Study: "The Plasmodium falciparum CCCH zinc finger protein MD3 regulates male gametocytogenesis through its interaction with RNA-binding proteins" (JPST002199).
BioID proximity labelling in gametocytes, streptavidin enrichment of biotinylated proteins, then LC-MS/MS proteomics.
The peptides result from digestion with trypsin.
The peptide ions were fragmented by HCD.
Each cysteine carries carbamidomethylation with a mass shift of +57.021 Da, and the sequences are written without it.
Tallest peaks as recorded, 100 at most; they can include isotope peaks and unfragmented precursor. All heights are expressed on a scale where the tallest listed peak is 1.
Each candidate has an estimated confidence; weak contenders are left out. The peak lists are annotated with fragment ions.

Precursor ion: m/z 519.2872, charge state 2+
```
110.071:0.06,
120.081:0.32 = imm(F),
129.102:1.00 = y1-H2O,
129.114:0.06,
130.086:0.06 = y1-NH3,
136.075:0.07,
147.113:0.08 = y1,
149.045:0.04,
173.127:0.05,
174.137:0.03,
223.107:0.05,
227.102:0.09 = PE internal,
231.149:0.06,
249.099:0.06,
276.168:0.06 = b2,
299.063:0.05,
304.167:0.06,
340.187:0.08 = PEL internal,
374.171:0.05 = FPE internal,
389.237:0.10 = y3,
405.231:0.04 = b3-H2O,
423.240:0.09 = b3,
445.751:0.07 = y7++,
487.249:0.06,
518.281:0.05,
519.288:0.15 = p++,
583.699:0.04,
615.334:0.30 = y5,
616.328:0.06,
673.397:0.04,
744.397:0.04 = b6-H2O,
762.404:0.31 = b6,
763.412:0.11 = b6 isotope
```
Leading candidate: FKFPELEK
Probability correct: 99%
Calculated monoisotopic mass: 1036.5593 Da | Precursor error: +0.5 ppm | Bond coverage: 6 of 7 | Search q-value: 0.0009 | Neutral mass: 1036.560 Da